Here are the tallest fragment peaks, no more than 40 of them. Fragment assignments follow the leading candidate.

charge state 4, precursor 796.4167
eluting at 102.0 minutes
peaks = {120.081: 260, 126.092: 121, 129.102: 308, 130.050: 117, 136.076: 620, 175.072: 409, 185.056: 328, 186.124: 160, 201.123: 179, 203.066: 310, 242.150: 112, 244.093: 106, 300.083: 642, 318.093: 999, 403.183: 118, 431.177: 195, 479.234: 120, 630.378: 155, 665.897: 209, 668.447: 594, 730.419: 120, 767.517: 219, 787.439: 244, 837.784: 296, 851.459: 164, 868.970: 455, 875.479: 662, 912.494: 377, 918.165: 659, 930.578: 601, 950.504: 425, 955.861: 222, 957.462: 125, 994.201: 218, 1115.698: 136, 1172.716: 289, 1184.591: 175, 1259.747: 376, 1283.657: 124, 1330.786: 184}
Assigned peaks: 668.447 [y6] | 767.517 [y7 +V] | 930.578 [y8 +Y] | 1115.698 [y10 +GK] | 1172.716 [y11 +G] | 1259.747 [y12 +S] | 630.378 [y12^2+] | 1330.786 [y13 +A] | 665.897 [y13^2+] | 730.419 [y14^2+ +E] | 787.439 [y15^2+ +N] | 868.970 [y16^2+ +Y] | 950.504 [y17^2+ +Y] | 837.784 [y22^3+] | 875.479 [y23^3+ +L] | 918.165 [y24^3+ +Q] | 955.861 [y25^3+ +L] | 994.201 [y26^3+ +D] | 203.066 [b2 +DS] | 318.093 [b3 +D] | 431.177 [b4 +L] | 957.462 [b8] | 479.234 [b8^2+] | 1184.591 [b10 +IN] | 1283.657 [b11 +V] | 185.056 [b2-18] | 300.083 [b3-18] | 175.072 [a2] | 403.183 [a4] | 186.124 [internal GK] | 242.150 [internal LQ] | 244.093 [internal NE] | 136.076 [Imm-Y]
Call: DSDLQLERINVYYNEASGGKYVPRAILV, 0.99
Calculated monoisotopic mass: 3181.6408 Da
Bond coverage: 18 of 27
Order not fixed by the main ion series: D1-S2, E7-R8, I9-N10, G19-K20, P23-V28

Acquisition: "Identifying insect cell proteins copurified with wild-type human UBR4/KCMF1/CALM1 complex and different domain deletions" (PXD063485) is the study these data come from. Source organism: Trichoplusia ni. Human UBR4/KCMF1/CALM1 E4 ubiquitin ligase complexes (wild type and deletions of the KCMF1 ZZ-DZB domain, the UBR4 BS2 domain or the UBR4 UBL domain) were purified from insect cells. LC-MS identified insect proteins that copurify with the complexes, looking for proteins lost on domain deletion. Digests with three proteases were used to map the native N-termini of the copurified proteins. Each run is a combined search result covering several complex variants. Recorded for this sample: strain: High Five cells; material: purified recombinant human UBR4/KCMF1/CALM1 complex with copurified insect proteins; extract: HisTrap affinity and size-exclusion purification. Peptides were produced with Asp-N as the protease. Acquisition details: instrument Orbitrap Exploris 480, fragmentation HCD.